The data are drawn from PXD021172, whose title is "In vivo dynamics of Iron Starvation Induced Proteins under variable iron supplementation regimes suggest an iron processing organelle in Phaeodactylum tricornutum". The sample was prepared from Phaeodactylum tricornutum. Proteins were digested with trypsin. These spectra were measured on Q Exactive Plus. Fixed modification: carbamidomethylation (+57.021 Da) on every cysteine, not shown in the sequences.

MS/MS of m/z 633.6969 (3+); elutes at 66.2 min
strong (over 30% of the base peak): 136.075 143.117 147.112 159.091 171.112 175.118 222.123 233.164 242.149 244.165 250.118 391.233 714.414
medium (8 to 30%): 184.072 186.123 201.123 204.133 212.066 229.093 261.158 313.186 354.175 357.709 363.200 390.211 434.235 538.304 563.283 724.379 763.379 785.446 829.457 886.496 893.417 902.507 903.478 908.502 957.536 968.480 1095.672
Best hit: VAAAGALAFGLATAPANALTK (0.90)
Monoisotopic mass: 1898.0625 Da
Order not shown by the fragments: V1-A2, G5-G10, P15-T20
Fragment assignments: 143.117 -> a2, 147.112 -> y1, 171.112 -> b2, 242.149 -> b3, 313.186 -> b4, 354.175 -> internal-APAN, 357.709 -> y7^2, 714.414 -> y7, 785.446 -> y8, 829.457 -> b10, 886.496 -> y9, 957.536 -> y10